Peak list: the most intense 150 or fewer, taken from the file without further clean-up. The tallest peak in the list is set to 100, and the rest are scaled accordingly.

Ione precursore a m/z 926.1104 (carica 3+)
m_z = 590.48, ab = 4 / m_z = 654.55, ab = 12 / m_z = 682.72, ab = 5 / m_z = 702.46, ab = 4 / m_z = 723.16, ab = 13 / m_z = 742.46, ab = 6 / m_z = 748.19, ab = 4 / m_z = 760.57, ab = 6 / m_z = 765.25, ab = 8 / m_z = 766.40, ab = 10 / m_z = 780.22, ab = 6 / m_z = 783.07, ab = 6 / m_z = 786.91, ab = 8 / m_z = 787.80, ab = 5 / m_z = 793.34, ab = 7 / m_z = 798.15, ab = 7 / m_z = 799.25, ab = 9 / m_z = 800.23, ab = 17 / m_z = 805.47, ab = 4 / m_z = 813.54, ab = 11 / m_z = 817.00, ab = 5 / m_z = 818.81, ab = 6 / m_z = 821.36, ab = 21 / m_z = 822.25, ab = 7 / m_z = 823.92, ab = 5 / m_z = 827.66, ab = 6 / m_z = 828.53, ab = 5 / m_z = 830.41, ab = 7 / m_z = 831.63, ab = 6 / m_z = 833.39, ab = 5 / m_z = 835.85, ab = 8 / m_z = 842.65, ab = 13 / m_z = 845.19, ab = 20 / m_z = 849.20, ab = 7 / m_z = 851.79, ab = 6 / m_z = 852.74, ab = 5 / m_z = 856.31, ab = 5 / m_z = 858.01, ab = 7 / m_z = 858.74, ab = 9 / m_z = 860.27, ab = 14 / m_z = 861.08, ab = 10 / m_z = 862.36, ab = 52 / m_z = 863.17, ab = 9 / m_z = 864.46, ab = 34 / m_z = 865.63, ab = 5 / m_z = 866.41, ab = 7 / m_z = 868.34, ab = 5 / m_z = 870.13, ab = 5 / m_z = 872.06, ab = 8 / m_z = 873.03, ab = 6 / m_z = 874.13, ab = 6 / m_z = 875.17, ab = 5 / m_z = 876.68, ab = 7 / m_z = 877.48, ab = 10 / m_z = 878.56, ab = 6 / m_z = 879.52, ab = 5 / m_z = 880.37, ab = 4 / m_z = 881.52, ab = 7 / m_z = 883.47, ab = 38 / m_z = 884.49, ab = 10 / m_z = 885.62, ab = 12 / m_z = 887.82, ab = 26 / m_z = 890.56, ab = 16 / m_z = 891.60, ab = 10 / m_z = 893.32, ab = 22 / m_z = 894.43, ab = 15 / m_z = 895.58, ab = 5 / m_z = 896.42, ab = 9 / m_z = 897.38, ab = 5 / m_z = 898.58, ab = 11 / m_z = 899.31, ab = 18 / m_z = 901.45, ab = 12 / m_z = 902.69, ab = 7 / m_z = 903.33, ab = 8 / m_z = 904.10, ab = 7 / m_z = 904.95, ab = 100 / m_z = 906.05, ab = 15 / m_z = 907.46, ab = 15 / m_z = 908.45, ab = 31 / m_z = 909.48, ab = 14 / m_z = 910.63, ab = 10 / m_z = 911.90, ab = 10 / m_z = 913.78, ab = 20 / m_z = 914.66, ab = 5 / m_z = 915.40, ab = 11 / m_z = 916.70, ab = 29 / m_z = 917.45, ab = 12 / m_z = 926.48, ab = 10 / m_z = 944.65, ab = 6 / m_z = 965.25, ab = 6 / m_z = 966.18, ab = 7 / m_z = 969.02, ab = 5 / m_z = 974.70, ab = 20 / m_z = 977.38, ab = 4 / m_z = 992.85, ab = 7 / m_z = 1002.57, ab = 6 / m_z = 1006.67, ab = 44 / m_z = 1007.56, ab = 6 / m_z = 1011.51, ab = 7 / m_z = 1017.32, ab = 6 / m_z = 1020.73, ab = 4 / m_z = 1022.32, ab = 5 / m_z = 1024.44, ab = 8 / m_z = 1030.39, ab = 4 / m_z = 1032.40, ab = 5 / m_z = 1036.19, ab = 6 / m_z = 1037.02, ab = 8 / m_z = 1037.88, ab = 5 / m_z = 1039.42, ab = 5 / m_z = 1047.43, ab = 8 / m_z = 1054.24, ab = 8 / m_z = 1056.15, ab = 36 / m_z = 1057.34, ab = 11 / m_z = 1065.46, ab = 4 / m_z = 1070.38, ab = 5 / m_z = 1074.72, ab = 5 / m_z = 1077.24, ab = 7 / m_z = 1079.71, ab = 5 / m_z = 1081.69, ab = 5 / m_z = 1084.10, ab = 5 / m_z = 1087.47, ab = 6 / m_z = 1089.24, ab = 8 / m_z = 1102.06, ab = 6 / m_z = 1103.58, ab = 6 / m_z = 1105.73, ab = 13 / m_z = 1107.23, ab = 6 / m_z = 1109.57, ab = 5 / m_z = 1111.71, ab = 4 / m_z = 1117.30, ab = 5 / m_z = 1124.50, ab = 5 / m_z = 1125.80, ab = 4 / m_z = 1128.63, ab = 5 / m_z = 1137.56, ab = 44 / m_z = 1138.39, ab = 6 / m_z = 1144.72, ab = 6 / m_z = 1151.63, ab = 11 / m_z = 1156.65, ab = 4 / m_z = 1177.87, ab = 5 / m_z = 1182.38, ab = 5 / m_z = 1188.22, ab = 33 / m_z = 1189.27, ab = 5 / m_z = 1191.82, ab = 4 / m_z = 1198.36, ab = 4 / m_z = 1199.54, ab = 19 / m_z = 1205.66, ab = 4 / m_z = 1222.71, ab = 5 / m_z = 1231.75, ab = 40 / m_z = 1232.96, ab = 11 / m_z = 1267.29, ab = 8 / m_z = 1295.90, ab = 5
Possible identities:
  DAGASTYVYEFQHRPSFSSVM[+15.9949]RPK	confident, 99%
PTMs: oxidation on M21
Formula: C123H182N34O38S
Theoretical neutral mass: 2775.3075 Da
Mass error: +0.7 ppm
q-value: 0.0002
Precursor neutral mass: 2775.309 Da
Order not fixed by the main ion series: D1-A2, G3-A4, Y9-F11, S16-K24
Peaks accounted for: b15++ 862.36, y16++ 1006.67, y18++ 1137.56, y20++ 1231.75, y17++ 1056.15, y22+++ 864.46, y19++ 1188.22, y21+++ or b22+++ 845.19, y12++ 723.16, y11++ 654.55, b14++ 813.54, y10 1151.63, y13++ 786.91, b8 765.25

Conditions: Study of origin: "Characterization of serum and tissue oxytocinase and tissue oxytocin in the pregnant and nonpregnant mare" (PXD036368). Sample from Equus caballus. The digestion used trypsin. The data come from Orbitrap Fusion. Low-resolution MS/MS; allow 0.5 m/z on fragment masses.